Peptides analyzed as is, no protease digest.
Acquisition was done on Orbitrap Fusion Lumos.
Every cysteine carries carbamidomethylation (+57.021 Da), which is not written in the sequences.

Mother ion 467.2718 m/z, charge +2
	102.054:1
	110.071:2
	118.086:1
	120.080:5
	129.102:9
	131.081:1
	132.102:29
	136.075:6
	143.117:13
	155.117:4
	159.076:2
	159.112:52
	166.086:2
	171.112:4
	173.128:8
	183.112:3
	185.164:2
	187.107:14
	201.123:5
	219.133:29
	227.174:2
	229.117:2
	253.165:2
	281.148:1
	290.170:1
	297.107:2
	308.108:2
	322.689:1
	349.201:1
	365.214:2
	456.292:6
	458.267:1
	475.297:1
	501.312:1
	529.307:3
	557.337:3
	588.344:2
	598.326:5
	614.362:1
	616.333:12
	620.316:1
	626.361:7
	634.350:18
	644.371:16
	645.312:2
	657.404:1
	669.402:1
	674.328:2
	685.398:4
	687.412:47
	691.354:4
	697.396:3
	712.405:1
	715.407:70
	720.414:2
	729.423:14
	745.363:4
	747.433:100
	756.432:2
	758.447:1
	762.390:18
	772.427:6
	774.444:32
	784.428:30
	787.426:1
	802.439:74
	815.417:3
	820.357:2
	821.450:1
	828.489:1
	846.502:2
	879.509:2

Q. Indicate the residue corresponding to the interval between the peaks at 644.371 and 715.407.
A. The gap is 71.036, which matches alanine (A), residue mass 71.037.

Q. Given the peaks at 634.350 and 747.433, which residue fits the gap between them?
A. Gap of 113.083 observed, consistent with residue mass 113.084 for leucine or isoleucine (L/I).

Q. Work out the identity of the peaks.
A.
132.102	y1 +L
219.133	y2 +S
290.170	y3 +A
634.350	y6 +RTS
747.433	y7 +I
846.502	y8 +V
187.107	b2 +SV
456.292	b4 +IR
557.337	b5 +T
644.371	b6 +S
322.689	b6++
715.407	b7 +A
802.439	b8 +S
201.123	y2-H2O
616.333	y6-H2O
729.423	y7-H2O
365.214	y7-H2O++
828.489	y8-H2O
626.361	b6-H2O
697.396	b7-H2O
349.201	b7-H2O++
784.428	b8-H2O
159.112	a2
687.412	a7
774.444	a8
458.267	p-H2O++
131.081	internal-SA-CO
159.076	internal-SA

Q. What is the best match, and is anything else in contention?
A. SVIRTSASL - 99%